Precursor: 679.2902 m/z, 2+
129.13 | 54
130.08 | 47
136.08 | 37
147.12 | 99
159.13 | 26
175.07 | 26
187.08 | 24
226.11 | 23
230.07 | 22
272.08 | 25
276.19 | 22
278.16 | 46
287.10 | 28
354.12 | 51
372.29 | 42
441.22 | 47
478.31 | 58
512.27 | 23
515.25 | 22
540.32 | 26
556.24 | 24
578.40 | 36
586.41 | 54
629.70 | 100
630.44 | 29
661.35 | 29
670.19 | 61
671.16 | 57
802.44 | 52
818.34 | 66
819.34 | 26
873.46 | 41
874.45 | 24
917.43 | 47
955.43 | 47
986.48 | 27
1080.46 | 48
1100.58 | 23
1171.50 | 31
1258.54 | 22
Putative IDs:
  VSSEHFDDYMK (confident)
Formula: C59H84N14O21S | Theoretical neutral mass: 1356.5656 Da | Share of listed intensity explained: 64% | Bonds covered: 8 of 10 | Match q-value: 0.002 | Protein: Myelin P2 protein (Pmp2, P24526) | Position in protein: 12-22 | Organism: Mus musculus | Peptide ends: one end was not made by the enzyme | Residues whose order the peaks leave open: S3-E4, F6-D7
Ions assigned:
ion	m/z
y10++	629.70
y1+	147.12
y6+	818.34
precursor-H2O++	670.19
y7++	478.31
y9++	586.41
y1-H2O+	129.13
b7+	802.44
b9+	1080.46
y7+	955.43
y3+	441.22
b8+	917.43
y2+	278.16
imm. Y	136.08
y9+	1171.50
a2+	159.13
b5+	540.32
y6+ iso1	819.34
y4+	556.24
b2+	187.08
a5+	512.27
y10+	1258.54

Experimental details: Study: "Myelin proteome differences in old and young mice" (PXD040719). Sample from Mus musculus. Sample details: strain: C57BL/6J; material: sciatic nerve myelin fraction (pooled nerves); extract: myelin isolated by sucrose gradient ultracentrifugation. Digestion protease: trypsin. These are HCD spectra acquired on Orbitrap Fusion Lumos. Fragment tolerance: 0.5 m/z.